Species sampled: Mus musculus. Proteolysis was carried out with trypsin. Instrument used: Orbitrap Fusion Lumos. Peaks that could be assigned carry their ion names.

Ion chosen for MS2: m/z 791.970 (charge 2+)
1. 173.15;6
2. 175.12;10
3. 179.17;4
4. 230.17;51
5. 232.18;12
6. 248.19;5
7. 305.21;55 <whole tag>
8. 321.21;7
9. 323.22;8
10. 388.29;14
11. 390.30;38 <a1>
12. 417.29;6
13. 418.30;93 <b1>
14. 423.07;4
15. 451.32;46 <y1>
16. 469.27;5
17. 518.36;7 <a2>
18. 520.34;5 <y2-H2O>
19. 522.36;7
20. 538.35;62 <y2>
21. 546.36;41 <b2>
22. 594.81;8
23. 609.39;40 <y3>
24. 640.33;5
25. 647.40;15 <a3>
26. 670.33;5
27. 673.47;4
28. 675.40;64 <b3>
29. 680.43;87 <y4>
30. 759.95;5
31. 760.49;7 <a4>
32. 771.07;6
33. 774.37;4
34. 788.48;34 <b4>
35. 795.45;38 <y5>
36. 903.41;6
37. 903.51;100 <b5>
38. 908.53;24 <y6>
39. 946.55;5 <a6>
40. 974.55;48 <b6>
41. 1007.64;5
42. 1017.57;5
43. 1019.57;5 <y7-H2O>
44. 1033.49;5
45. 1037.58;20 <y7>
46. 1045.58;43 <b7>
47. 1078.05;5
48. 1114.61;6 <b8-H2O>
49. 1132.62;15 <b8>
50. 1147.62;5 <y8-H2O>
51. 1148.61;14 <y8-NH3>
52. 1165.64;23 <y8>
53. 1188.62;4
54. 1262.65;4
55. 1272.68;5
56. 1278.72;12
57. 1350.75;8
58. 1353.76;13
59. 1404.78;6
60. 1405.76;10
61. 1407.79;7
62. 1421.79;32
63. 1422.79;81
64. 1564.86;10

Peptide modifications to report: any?
Yes. On the peptide: a TMTpro tag on the N-terminus and a TMTpro tag on K9.

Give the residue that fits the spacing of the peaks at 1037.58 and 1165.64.
Peak-to-peak difference 128.06; matches glutamine (Q), residue mass 128.06.

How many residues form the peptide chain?
It contains 9 residues.

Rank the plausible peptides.
(tmtpro)-LQELDAASK(tmtpro) - confident

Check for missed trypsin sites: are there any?
The peptide contains none.